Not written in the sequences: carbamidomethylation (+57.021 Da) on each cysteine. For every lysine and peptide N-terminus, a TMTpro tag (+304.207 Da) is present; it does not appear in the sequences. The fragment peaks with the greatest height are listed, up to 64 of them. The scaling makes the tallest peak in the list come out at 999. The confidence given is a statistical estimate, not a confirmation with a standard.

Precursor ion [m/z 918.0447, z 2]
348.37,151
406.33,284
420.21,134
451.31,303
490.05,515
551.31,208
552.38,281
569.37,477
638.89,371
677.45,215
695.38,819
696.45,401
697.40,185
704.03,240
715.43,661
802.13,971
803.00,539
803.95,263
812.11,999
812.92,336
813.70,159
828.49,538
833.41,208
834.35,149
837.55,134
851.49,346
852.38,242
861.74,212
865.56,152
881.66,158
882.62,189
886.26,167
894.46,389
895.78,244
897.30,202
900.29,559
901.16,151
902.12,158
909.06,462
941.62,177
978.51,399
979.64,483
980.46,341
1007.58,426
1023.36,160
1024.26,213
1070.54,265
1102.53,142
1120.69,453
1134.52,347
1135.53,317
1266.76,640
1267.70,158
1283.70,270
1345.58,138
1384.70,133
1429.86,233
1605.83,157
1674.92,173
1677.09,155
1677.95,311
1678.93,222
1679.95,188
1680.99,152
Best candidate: TYPVEILYTK
Certainty: 0.99
Elemental formula: C75[13C]14H141N13[15N]4O23; Calculated monoisotopic mass: 1834.0737 Da; Error: +0.6 ppm; Backbone bonds with an ion: 8 of 9; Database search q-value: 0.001; Protein: ATP-dependent RNA helicase DHX8 (DHX8, Q14562); Precursor neutral mass: 1834.075 Da
Annotated peaks: 715.43 y3, 1266.76 y8, 828.49 y4, 569.37 b2, 909.06 p-H2O++, 1120.69 b7, 1007.58 b6, 894.46 b5, 451.31 y1, 406.33 b1, 552.38 y2, 1283.70 b8, 1070.54 y6, 1429.86 y9, 551.31 b2-H2O, 941.62 y5, 1267.70 y8 isotope, 1384.70 b9

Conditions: Source organism: Homo sapiens. Recorded for this sample: strain: HEK293; material: streptavidin pulldown of cell lysate; extract: biotinylated proteins (BASU proximity labelling, streptavidin enrichment); mixed conditions: ZIKV sfRNA-BoxB or control RNA motif, Zika virus or mock infection. The digesting enzyme was trypsin. Fragment spectra were generated by CID and measured on Q Exactive HF. Fragment tolerance: 0.5 m/z.